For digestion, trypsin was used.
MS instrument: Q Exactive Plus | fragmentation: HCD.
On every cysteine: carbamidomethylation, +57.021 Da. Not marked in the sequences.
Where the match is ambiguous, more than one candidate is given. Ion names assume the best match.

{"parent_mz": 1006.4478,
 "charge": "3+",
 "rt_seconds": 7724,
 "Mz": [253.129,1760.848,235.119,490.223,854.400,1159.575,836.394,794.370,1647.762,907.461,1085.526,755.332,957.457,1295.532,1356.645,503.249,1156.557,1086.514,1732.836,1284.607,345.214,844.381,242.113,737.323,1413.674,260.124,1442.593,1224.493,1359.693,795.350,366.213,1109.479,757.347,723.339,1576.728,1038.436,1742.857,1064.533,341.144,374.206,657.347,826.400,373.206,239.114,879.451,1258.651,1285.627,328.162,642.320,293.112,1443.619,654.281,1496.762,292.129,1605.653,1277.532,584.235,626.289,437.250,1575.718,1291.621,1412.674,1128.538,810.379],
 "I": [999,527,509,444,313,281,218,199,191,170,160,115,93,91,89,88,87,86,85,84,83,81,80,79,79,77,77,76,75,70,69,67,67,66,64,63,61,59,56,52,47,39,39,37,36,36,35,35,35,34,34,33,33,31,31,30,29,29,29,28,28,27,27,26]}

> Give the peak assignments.
mz,ion
795.350,y6
1038.436,y8
1109.479,y9
1224.493,y10
1295.532,y11
1442.593,y12
1605.653,y13
642.320,b5
757.347,b6
844.381,b7
957.457,b8
1085.526,b9
1156.557,b10
1284.607,b11
1412.674,b12
1575.718,b13
490.223,y3-H2O
1277.532,y11-H2O

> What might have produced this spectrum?
RQDLEDSLQAQQYFADANEAESWM[Oxidation]R (very strong, 99%)

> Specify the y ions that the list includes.
y6, y8, y9, y10, y11, y12 and y13.